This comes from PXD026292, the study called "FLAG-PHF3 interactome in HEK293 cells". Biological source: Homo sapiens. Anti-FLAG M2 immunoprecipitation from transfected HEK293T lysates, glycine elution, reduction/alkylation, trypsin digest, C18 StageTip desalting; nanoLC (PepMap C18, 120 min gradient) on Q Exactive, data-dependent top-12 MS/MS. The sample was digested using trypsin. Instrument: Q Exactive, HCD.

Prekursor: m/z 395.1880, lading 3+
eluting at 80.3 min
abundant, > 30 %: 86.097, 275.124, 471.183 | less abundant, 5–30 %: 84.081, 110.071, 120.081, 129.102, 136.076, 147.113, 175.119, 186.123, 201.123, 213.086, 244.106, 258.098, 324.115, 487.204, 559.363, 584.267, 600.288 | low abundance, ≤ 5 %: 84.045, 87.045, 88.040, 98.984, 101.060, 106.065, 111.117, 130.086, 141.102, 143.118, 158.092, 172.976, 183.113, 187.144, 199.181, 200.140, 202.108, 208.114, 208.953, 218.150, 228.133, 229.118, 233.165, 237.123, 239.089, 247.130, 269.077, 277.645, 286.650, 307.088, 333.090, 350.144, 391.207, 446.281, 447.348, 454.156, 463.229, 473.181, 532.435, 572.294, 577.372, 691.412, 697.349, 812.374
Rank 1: HHPDLIFC[+45.9877]R, probability 99%
Mods: methylthio (MMTS) blocking on C8
Backbone bonds with an ion: 7 of 8
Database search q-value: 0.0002
Observed mass: 1182.542 Da
Fragment ions:
- 86.10: Imm-L/I
- 88.04: Imm-D
- 110.07: Imm-H
- 120.08: Imm-F
- 158.09: y(1)-NH3
- 175.12: y(1)
- 201.12: DL-CO internal
- 213.09: PD internal
- 229.12: DL internal
- 244.11: b(4)^2
- 247.13: a(2)
- 275.12: b(2)
- 307.09: y(2)-NH3
- 324.12: y(2)
- 350.14: HPD internal
- 454.16: y(3)-NH3
- 463.23: HPDL internal
- 471.18: y(3)
- 487.20: b(4)
- 572.29: a(5)
- 584.27: y(4)
- 600.29: b(5)
- 697.35: y(5)
- 812.37: y(6)